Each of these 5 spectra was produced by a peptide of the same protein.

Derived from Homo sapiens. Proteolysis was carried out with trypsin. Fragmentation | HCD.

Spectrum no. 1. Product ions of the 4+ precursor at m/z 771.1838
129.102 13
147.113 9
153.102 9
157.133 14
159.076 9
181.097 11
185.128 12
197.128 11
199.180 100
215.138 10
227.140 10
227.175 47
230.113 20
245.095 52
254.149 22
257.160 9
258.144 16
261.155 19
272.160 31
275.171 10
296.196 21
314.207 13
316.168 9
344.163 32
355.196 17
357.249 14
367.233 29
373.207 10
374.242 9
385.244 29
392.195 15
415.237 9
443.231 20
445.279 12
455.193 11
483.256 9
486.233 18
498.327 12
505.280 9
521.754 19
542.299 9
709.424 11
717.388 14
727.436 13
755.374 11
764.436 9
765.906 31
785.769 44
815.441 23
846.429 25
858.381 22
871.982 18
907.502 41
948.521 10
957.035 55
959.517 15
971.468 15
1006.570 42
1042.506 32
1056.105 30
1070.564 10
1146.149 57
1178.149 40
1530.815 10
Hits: {"ILSAITQPM(+15.99)VVVAIVGLYRTGKSYLMNK": "99%"}
Explained peaks:
* 129.102 = y1-H2O+
* 147.113 = y1+
* 157.133 = AI-CO internal
* 159.076 = SA internal
* 185.128 = AI internal
* 197.128 = IT-H2O internal
* 199.180 = a2+
* 215.138 = IT internal
* 227.175 = b2+
* 230.113 = TQ internal
* 245.095 = PM(+15.99) internal
* 254.149 = LSA-H2O internal
* 261.155 = y2+
* 272.160 = LSA internal
* 296.196 = b3-H2O+
* 314.207 = b3+
* 344.163 = PM(+15.99)V internal
* 357.249 = a4+
* 367.233 = b4-H2O+
* 373.207 = SAIT internal
* 385.244 = b4+
* 392.195 = y3+
* 443.231 = PM(+15.99)VV internal
* 498.327 = b5+
* 505.280 = y4+
* 542.299 = PM(+15.99)VVV internal
* 709.424 = b7-H2O+
* 727.436 = b7+
* 755.374 = y6+
* 765.906 = y13++
* 785.769 = y21+++
* 815.441 = y14++
* 871.982 = y15++
* 907.502 = y16++
* 948.521 = y17-NH3++
* 957.035 = y17++
* 1006.570 = y18++
* 1056.105 = y19++
* 1146.149 = y21-CH4SO++
* 1178.149 = y21++
* 1530.815 = y13+

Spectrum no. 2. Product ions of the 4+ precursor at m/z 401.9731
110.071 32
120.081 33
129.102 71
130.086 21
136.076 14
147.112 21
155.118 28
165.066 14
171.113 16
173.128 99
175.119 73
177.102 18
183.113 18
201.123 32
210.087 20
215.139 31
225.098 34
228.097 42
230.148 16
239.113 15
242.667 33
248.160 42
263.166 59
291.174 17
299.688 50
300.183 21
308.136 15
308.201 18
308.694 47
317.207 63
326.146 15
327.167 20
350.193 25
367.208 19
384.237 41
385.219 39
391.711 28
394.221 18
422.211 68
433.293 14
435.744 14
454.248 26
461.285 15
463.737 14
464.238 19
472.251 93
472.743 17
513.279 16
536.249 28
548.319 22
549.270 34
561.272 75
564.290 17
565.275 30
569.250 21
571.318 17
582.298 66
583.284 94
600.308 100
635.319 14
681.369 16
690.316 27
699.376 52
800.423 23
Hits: {"KKGFSLGSTVQSHTK": "99%"}
Explained peaks:
* 110.071 = immonium H
* 120.081 = immonium F
* 129.102 = b2++
* 130.086 = y1-NH3+
* 147.112 = y1+
* 171.113 = LG internal
* 173.128 = SL-CO internal
* 183.113 = SL-H2O internal
* 201.123 = SL internal
* 225.098 = SH internal
* 230.148 = y2-H2O+
* 239.113 = HT internal
* 248.160 = y2+
* 308.136 = SHT-H2O internal
* 326.146 = SHT internal
* 350.193 = y6++
* 367.208 = y3-H2O+
* 385.219 = y3+
* 391.711 = y7-H2O++
* 394.221 = b8-H2O++
* 433.293 = a4+
* 461.285 = b4+
* 463.737 = y9-H2O++
* 472.251 = y4+
* 472.743 = y9++
* 548.319 = b5+
* 564.290 = y11-NH3++
* 582.298 = y5-H2O+
* 583.284 = y5-NH3+
* 600.308 = y5+
* 681.369 = y6-H2O+
* 699.376 = y6+
* 800.423 = y7+

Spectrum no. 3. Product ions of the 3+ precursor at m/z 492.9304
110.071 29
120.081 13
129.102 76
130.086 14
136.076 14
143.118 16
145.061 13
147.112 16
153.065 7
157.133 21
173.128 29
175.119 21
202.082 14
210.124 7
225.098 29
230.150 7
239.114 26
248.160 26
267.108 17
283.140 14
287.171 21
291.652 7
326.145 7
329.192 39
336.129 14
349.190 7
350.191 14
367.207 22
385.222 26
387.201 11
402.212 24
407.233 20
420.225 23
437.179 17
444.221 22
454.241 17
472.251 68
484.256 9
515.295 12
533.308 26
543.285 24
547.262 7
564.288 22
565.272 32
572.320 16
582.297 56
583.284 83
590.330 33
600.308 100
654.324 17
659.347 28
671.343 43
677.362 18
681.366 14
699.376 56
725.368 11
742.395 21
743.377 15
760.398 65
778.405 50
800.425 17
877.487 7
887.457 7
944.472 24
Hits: {"KGFSLGSTVQSHTK": "99%"}
Explained peaks:
* 110.071 = immonium H
* 120.081 = immonium F
* 129.102 = y1-H2O+
* 130.086 = y1-NH3+
* 145.061 = GS internal
* 147.112 = y1+
* 225.098 = SH internal
* 230.150 = y2-H2O+
* 239.114 = HT internal
* 248.160 = y2+
* 291.652 = y5-H2O++
* 326.145 = SHT internal
* 350.191 = y6++
* 367.207 = y3-H2O+
* 385.222 = y3+
* 402.212 = b4-H2O+
* 420.225 = b4+
* 454.241 = y4-H2O+
* 472.251 = y4+
* 515.295 = b5-H2O+
* 533.308 = b5+
* 564.288 = y11-NH3++
* 572.320 = b6-H2O+
* 582.297 = y5-H2O+
* 583.284 = y5-NH3+
* 590.330 = b6+
* 600.308 = y5+
* 659.347 = b7-H2O+
* 677.362 = b7+
* 681.366 = y6-H2O+
* 699.376 = y6+
* 760.398 = b8-H2O+
* 778.405 = b8+
* 800.425 = y7+
* 887.457 = y8+
* 944.472 = y9+

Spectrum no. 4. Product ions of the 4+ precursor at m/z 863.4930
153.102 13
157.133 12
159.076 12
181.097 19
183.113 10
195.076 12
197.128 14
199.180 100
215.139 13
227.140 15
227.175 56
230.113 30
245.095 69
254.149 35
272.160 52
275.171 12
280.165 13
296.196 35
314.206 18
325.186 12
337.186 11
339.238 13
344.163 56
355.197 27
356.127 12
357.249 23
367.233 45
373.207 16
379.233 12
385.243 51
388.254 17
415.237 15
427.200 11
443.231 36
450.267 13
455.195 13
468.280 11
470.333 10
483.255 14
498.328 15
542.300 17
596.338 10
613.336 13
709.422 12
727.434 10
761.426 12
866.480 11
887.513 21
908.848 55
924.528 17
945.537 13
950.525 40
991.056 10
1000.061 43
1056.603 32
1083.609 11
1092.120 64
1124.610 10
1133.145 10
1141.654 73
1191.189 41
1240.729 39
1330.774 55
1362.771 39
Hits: {"ILSAITQPM(+15.99)VVVAIVGLYRTGKSYLMNKLAGK": "99%"}
Explained peaks:
* 159.076 = SA internal
* 197.128 = IT-H2O internal
* 199.180 = a2+
* 215.139 = IT internal
* 227.175 = b2+
* 230.113 = TQ internal
* 245.095 = PM(+15.99) internal
* 254.149 = LSA-H2O internal
* 272.160 = LSA internal
* 275.171 = y3+
* 296.196 = b3-H2O+
* 314.206 = b3+
* 344.163 = PM(+15.99)V internal
* 357.249 = a4+
* 367.233 = b4-H2O+
* 373.207 = SAIT internal
* 385.243 = b4+
* 388.254 = y4+
* 443.231 = PM(+15.99)VV internal
* 470.333 = a5+
* 498.328 = b5+
* 542.300 = PM(+15.99)VVV internal
* 613.336 = PM(+15.99)VVVA internal
* 709.422 = b7-H2O+
* 727.434 = b7+
* 761.426 = y7+
* 908.848 = y25+++
* 950.525 = y17++
* 991.056 = y18-H2O++
* 1000.061 = y18++
* 1056.603 = y19++
* 1083.609 = y20-NH3++
* 1092.120 = y20++
* 1124.610 = y10+
* 1133.145 = y21-NH3++
* 1141.654 = y21++
* 1191.189 = y22++
* 1240.729 = y23++
* 1330.774 = y25-CH4SO++
* 1362.771 = y25++

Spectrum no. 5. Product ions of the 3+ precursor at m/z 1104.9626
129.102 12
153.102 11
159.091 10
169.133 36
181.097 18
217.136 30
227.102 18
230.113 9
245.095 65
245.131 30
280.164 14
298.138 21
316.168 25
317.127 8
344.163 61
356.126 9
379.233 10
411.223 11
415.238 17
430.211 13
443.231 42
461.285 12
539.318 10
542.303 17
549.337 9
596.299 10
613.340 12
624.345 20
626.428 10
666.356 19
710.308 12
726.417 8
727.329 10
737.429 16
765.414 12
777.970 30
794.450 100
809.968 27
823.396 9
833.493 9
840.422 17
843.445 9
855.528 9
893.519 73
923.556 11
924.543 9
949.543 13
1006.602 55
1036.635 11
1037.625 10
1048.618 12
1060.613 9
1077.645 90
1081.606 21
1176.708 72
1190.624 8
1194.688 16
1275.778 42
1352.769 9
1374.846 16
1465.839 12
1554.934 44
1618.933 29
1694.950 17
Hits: {"LMANPEALKILSAITQPM(+15.99)VVVAIVGLYRTGK": "99%"}
Explained peaks:
* 129.102 = y1-H2O+
* 217.136 = a2+
* 227.102 = PE internal
* 230.113 = TQ internal
* 245.095 = PM(+15.99) internal
* 245.131 = b2+
* 298.138 = PEA internal
* 316.168 = b3+
* 317.127 = MAN internal
* 344.163 = PM(+15.99)V internal
* 411.223 = PEAL internal
* 430.211 = b4+
* 443.231 = PM(+15.99)VV internal
* 461.285 = y4+
* 539.318 = y10++
* 542.303 = PM(+15.99)VVV internal
* 613.340 = PM(+15.99)VVVA internal
* 624.345 = y5+
* 737.429 = y6+
* 777.970 = y15-CH4SO++
* 794.450 = y7+
* 809.968 = y15++
* 823.396 = b8-NH3+
* 840.422 = b8+
* 893.519 = y8+
* 1006.602 = y9+
* 1060.613 = y10-NH3+
* 1077.645 = y10+
* 1081.606 = b10+
* 1176.708 = y11+
* 1194.688 = b11+
* 1275.778 = y12+
* 1352.769 = b13+
* 1374.846 = y13+
* 1465.839 = b14+
* 1554.934 = y15-CH4SO+
* 1618.933 = y15+
* 1694.950 = b16+

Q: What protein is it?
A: Guanylate-binding protein 1 (GBP1, P32455).

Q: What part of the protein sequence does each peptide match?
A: LMANPEALKILSAITQPMVVVAIVGLYRTGK (21-51), ILSAITQPMVVVAIVGLYRTGKSYLMNK (30-57), ILSAITQPMVVVAIVGLYRTGKSYLMNKLAGK (30-61), KKGFSLGSTVQSHTK (62-76), KGFSLGSTVQSHTK (63-76).

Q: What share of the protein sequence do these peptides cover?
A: In residues: 56 of 592, or 9%.